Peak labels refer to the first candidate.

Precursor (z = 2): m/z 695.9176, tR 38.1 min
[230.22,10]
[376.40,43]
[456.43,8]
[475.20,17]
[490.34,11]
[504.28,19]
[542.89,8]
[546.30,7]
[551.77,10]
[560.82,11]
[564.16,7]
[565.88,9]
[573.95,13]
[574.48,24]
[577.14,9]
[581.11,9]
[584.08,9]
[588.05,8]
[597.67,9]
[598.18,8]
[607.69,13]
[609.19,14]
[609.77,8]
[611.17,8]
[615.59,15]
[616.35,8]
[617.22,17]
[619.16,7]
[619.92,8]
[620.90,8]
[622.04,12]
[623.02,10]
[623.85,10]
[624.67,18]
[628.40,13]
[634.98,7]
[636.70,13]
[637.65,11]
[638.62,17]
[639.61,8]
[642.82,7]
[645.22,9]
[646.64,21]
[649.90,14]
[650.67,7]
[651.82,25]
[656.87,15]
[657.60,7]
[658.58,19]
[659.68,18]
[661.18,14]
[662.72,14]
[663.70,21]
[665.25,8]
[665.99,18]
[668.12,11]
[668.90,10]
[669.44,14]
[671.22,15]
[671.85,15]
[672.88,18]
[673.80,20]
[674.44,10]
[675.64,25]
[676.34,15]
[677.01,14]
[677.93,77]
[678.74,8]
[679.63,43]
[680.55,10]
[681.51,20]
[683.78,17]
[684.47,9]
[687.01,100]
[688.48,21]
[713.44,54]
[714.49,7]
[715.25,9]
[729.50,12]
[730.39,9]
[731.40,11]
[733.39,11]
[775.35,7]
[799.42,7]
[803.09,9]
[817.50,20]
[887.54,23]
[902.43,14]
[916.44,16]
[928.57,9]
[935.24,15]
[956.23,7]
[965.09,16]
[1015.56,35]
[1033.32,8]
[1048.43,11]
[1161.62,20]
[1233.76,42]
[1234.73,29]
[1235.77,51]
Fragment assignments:
504.28 y2+ +QK[+229.1629]
688.48 y4+ +AL
817.50 y5+ +E
916.44 y6+ +V
475.20 b3+ +[+229.1629]-SSA
887.54 b7+
1015.56 b8+ +Q
799.42 y5-H2O+
546.30 a4+
376.40 y1+ or a2+
687.01 parent-H2O++
Top hit: [+229.1629]-SSAVEALQK[+229.1629] - 0.99
Elemental formula: C55[13C]8H109N13[15N]2O19
Calculated monoisotopic mass: 1389.8233 Da
Bonds covered: 5 of 8
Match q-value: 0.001
Protein's organism: Mus musculus

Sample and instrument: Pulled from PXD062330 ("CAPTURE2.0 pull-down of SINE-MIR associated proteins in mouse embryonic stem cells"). Sample organism: Mus musculus. Peptides were generated by digestion with trypsin. Spectra were recorded on Orbitrap Eclipse using CID fragmentation. Low-resolution MS/MS; allow 0.5 m/z on fragment masses.